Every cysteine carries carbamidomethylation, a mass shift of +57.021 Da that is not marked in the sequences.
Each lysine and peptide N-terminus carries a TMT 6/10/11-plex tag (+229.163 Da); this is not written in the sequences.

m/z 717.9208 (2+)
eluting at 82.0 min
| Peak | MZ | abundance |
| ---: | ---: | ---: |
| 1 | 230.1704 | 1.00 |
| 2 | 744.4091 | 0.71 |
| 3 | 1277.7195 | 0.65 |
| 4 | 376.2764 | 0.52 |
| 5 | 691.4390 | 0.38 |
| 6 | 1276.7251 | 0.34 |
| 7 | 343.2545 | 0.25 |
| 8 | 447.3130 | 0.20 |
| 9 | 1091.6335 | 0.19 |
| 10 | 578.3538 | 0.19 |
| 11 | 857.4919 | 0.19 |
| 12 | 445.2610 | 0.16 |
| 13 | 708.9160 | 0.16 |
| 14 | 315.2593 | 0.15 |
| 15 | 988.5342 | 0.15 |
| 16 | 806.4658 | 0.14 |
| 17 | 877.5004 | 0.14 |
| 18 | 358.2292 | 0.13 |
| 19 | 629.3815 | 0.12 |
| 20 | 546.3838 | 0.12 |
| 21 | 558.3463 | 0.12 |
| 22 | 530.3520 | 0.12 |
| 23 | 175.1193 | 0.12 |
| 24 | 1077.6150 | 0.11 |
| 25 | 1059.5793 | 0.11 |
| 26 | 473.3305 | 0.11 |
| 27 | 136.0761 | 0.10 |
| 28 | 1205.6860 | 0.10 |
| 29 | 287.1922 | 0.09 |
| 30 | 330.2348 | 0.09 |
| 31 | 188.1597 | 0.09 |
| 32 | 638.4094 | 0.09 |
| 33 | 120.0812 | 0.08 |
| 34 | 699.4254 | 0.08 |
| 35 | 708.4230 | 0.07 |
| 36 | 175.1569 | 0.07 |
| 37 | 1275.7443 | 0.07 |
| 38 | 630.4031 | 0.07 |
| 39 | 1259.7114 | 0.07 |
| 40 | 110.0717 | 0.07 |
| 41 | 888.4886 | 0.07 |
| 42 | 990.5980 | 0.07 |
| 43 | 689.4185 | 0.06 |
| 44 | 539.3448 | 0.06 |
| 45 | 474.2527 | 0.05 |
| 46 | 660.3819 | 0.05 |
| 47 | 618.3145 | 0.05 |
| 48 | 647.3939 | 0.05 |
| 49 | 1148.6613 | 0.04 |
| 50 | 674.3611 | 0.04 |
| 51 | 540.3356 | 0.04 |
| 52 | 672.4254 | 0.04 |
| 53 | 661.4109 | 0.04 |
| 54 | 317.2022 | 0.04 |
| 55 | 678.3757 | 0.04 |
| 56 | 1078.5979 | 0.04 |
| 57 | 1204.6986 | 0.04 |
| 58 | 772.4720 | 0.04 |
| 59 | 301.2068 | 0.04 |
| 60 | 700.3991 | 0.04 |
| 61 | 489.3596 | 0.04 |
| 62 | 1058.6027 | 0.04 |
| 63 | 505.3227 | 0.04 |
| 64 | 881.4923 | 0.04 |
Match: GASLADIMAK (99%)
Chemical formula: C57[13C]8H113N13[15N]2O18S
Calculated mass: 1433.8318 Da
Intensity explained: 56%
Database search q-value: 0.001
Taxon: Mus musculus
Neutral mass: 1433.827 Da
Cleavage: one end was not made by the enzyme
Stretches of unproven order: none
Annotated peaks: 230.17 (intact tag) | 287.19 (b1) | 330.23 (a2) | 358.23 (b2) | 376.28 (y1) | 445.26 (b3) | 447.31 (y2) | 530.35 (a4) | 540.34 (b4-H2O) | 558.35 (b4) | 578.35 (y3) | 629.38 (b5) | 691.44 (y4) | 708.92 (precursor-H2O 2+) | 744.41 (b6) | 806.47 (y5) | 857.49 (b7) | 877.50 (y6) | 988.53 (b8) | 1059.58 (b9) | 1077.62 (y8) | 1148.66 (y9)

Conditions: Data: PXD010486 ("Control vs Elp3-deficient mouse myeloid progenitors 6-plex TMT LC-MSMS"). In terms of species, the sample is from Mus musculus. Recorded for this sample: material: bone marrow myeloid progenitor cells (Lineage- Sca1- Kit+); genotypes mixed: control (Elp3 floxed) and Elp3-deficient (Elp3 floxed vav-iCre), 3 each. The sample was digested using trypsin. The spectra were recorded on Q Exactive.